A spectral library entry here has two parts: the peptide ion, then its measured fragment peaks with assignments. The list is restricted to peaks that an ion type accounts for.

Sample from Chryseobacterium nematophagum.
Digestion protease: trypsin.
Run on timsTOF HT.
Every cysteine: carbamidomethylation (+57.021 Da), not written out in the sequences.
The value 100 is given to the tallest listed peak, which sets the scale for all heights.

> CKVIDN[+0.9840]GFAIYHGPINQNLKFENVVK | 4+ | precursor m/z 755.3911
289.129	2	b2
388.203	5	b3
501.282	1	b4
616.314	2	b5
735.403	5	y6
751.141	3	precursor-NH3⁴⁺
751.390	3	precursor-NH3⁴⁺ isotope
763.417	1	y20³⁺
787.369	1	b14²⁺
863.503	1	y7
910.821	2	y24³⁺
935.425	2	b8
950.508	5	y16²⁺
1006.464	4	b9
1419.674	3	b12
1542.872	3	y13
1599.890	12	y14
1686.837	2	b15
1736.946	13	y15
1800.886	1	b16
1900.007	6	y16
2013.095	4	y17
2042.975	3	b18
2156.049	3	b19
2518.276	16	y22
2560.277	2	b22
2631.367	12	y23
2674.320	2	b23
2730.421	10	y24
2858.530	4	y25
3018.559	100	precursor
How sure: fairly high, 90%

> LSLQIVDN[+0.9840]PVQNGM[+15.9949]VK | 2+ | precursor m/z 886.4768
442.265	41	b4
450.237	11	y4
537.344	14	b5-H2O
555.353	58	b5
654.416	28	b6
692.344	14	y6
769.444	26	b7
786.414	12	y14²⁺
888.461	68	y8
1003.487	13	y9
1118.512	55	y10
1217.581	21	y11
1330.652	20	y12
1440.709	11	y13-H2O
1458.732	20	y13
1771.918	100	precursor
How sure: high, 99%